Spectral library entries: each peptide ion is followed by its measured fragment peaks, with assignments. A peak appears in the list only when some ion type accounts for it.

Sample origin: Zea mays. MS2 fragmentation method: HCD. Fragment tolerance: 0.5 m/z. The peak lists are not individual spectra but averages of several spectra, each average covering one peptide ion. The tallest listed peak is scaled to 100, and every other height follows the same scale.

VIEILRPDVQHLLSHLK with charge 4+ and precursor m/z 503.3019
pk 147.1 28 y1
pk 185.2 100 a2
pk 213.2 21 b2
pk 260.2 16 y2
pk 397.3 11 y3
pk 424.4 31 y7²⁺
pk 484.4 18 y4
pk 538.0 10 y9²⁺
pk 557.3 23 y14³⁺
pk 597.4 45 y5
pk 598.5 16 y5 isotope
pk 600.3 82 y15³⁺
pk 638.1 32 y16³⁺
pk 644.2 13 y11²⁺
pk 706.5 18 b6-H2O
pk 710.6 44 y6
pk 711.6 17 y6 isotope
pk 724.5 37 b6
pk 725.5 16 b6 isotope
pk 778.8 25 y13²⁺
pk 835.4 27 y14²⁺
pk 847.7 26 y7
pk 848.6 13 y7 isotope
pk 899.7 10 y15²⁺
How sure: confident

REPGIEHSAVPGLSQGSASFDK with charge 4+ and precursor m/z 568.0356
pk 147.1 9 y1
pk 262.2 11 y2
pk 409.3 9 y3
pk 410.4 16 b7²⁺
pk 453.7 24 b8²⁺
pk 489.5 67 b9²⁺
pk 496.3 15 y4
pk 525.4 16 a5
pk 539.0 100 b10²⁺
pk 616.1 61 b12²⁺
pk 654.4 16 y6
pk 672.7 11 b13²⁺
pk 682.4 14 b6 or y14²⁺
pk 711.4 52 y7
pk 712.4 20 y7 isotope
pk 791.5 7 a7
pk 822.5 16 y8-NH3
pk 906.5 10 b8
pk 926.5 9 y9
pk 1076.6 28 b10
pk 1077.6 15 b10 isotope
How sure: confident